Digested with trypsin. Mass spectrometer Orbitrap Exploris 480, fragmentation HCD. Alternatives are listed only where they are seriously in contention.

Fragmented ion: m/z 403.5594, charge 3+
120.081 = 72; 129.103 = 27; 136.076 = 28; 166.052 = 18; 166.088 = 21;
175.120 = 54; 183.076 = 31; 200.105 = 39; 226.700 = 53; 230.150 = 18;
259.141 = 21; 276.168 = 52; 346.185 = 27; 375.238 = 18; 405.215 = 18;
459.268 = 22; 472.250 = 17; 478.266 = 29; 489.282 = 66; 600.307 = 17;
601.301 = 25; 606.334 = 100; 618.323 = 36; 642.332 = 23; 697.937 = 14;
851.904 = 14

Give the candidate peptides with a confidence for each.
TKFTIENVTR
ID confidence: very strong

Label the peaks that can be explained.
m/z 120.081: immonium F
m/z 175.120: y1
m/z 230.150: b2
m/z 259.141: y2-17
m/z 276.168: y2
m/z 375.238: y3
m/z 472.250: y4-17
m/z 478.266: b4
m/z 489.282: y4
m/z 600.307: y5-18
m/z 601.301: y5-17
m/z 618.323: y5

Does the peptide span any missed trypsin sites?
After K2; 1 in total.